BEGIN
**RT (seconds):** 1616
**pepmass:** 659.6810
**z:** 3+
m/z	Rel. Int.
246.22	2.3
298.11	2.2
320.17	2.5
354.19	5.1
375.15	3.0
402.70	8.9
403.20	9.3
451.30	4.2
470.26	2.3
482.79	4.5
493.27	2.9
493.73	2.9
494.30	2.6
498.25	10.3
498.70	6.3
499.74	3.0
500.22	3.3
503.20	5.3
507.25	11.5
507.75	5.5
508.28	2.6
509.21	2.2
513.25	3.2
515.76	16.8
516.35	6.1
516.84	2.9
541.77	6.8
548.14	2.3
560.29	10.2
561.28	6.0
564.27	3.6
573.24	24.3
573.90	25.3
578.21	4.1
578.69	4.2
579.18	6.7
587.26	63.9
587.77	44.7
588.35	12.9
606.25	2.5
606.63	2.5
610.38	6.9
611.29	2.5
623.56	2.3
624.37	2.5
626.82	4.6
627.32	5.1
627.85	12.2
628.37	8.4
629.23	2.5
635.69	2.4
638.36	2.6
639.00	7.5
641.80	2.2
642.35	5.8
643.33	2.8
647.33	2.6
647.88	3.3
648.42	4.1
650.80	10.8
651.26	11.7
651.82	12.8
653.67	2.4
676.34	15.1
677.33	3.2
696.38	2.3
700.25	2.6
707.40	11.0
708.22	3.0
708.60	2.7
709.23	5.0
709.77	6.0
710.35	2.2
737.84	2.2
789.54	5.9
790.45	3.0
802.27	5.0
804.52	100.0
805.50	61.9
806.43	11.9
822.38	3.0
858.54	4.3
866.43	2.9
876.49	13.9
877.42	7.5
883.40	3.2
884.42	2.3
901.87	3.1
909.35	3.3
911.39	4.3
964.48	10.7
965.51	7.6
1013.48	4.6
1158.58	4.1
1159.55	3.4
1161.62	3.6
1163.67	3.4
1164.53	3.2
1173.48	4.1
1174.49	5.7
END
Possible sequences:
  (tmtpro)-QQDLSHC(cam)PPPPQLR (prob. 99%)
Modified residues: a TMTpro tag on the N-terminus and carbamidomethylation on C7 | Theoretical neutral mass: 1976.0223 Da | Bond coverage: 8 of 13 | Taxon: Homo sapiens | Precursor neutral mass: 1976.021 Da | Residues the ladder does not order: Q2-D3, L4-S5, P11-R14
Explained peaks: 804.52 -> y7; 587.26 -> b7²⁺; 805.50 -> y7 isotope; 515.76 -> y13³⁺; 676.34 -> b3; 876.49 -> b5; 651.82 -> y11²⁺; 507.25 -> b6²⁺; 707.40 -> y6; 964.48 -> y8; 498.25 -> b6-H2O²⁺; 403.20 -> y7²⁺; 965.51 -> y8 isotope; 877.42 -> b5 isotope; 610.38 -> y5; 1013.48 -> b6; 482.79 -> y8²⁺; 1173.48 -> b7; 677.33 -> b3 isotope; 513.25 -> y4; 708.22 -> y6 isotope; 611.29 -> y5 isotope

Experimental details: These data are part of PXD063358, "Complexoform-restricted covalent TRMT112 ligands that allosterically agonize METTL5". Organism(s): Homo sapiens. Sample details: strain: Ramos; material: cells; extract: streptavidin enrichment of probe-labelled proteins (protein-directed ABPP); method: TMT multiplex, MS3, Orbitrap; multiplexed conditions: DMSO or competitors FWG-1A, FWG-1B, FWG-2A, FWG-2B (50 µM, 3 h) followed by alkyne probes FWG-3A, FWG-3B, FWG-4A, FWG-4B (10 µM, 1 h); fraction: 06. The sample was digested using trypsin. These are CID spectra. Expect fragment mass errors of up to 0.5 m/z.